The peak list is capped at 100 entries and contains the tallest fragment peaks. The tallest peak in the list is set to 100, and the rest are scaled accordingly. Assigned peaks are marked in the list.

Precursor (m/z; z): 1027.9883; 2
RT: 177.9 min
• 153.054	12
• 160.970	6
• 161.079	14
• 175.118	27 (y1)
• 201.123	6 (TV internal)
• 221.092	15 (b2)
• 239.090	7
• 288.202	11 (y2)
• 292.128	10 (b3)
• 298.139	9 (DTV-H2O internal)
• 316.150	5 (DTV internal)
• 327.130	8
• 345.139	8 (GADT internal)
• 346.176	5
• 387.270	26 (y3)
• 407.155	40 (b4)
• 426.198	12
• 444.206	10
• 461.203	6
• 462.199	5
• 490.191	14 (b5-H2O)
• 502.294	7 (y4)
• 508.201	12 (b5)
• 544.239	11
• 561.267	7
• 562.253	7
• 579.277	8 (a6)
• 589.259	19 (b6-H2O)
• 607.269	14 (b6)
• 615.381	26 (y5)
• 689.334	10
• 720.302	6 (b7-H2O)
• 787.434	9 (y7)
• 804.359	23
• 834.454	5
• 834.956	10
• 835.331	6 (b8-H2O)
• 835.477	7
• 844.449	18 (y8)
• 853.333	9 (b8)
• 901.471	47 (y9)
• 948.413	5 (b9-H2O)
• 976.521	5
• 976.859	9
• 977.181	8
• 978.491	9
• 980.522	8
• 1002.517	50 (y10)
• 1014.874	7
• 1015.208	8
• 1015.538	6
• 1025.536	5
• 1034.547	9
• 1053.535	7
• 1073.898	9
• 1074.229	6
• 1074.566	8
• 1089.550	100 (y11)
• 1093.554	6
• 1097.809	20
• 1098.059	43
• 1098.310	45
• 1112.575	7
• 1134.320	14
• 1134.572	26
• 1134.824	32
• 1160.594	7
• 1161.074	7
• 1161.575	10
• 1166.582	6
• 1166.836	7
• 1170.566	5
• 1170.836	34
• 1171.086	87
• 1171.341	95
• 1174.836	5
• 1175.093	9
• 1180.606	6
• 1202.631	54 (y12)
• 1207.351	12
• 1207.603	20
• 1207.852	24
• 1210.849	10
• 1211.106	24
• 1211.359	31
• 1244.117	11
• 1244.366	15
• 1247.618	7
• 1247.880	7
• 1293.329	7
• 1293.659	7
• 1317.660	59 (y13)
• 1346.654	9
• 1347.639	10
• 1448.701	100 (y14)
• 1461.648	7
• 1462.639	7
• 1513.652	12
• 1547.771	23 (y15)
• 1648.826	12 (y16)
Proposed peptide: YGADTVMDLSTGGGDLDVIR
Certainty: 99%
Mods: none
Theoretical neutral mass: 2053.9626 Da
Mass error: -0.3 ppm
Bond coverage: 17 of 19
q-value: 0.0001
Neutral mass: 2053.962 Da
Order not fixed by the main ion series: Y1-G2, G14-D15

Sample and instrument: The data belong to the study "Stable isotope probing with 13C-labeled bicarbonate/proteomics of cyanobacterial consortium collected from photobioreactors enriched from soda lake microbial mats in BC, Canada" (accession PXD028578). Cell pellets lysed in SDT buffer with bead beating and heating; FASP tryptic digestion; nanoLC on 50 cm PepMap C18 column, 260 min gradient, Q Exactive Plus Orbitrap; 13C/12C of peptides by Calis-p. Sample details: organism: cyanobacterial consortium (Candidatus Phormidium alkaliphilum with heterotrophic bacteria); material: cell pellet; treatment: 13C-bicarbonate (2% 13C); setting: stirred photobioreactor, 16:8 h light:dark. The peptides result from digestion with trypsin. Fragmentation used: HCD.